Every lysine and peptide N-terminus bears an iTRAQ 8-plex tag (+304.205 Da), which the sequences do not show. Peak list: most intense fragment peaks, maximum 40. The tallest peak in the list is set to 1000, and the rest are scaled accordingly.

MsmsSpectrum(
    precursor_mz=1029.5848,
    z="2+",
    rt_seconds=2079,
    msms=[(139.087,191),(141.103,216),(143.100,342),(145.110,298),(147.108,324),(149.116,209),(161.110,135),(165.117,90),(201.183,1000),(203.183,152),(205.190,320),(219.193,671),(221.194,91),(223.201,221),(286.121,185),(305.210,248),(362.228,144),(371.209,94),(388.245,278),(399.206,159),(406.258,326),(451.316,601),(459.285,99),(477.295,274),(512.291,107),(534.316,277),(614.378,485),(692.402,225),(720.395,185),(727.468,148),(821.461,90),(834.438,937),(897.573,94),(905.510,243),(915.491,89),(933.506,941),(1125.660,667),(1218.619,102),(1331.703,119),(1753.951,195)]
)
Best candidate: TAGWNVPMGLIYK
Conf.: very strong
Lower-ranked matches: -
Modified residues: only the fixed ones | Calculated mass: 2057.1593 Da | Explained intensity: 56% | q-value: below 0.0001 | Protein's organism: Acanthochromis polyacanthus | Precursor neutral mass: 2057.155 Da | Order not shown by the fragments: P7-M8
Annotated peaks: {"y1": 451.316, "y2": 614.378, "y3": 727.468, "y5": 897.573, "y7": 1125.660, "b1": 406.258, "b2": 477.295, "b3": 534.316, "b4": 720.395, "b5": 834.438, "b6": 933.506, "b9": 1218.619, "b10": 1331.703, "b2-H2O": 459.285, "b6-H2O": 915.491, "a4": 692.402, "a6": 905.510, "int. PMG": 286.121, "int. PMGL": 399.206, "int. PMGLI": 512.291, "intact tag": 305.210}

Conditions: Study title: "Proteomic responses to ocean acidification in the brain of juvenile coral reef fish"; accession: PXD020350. The origin of the sample is Acanthochromis polyacanthus. Conditions of this sample: material: whole brain; time: juvenile, 5 weeks old; extract: protein, tryptic peptides, SCX fractionated; mixed channels: control and elevated CO2 (short-term, long-term, inter-generational) for sensitive and tolerant parental phenotypes. Proteins were subjected to digestion with trypsin. The experiment used Q Exactive HF as its mass spectrometer.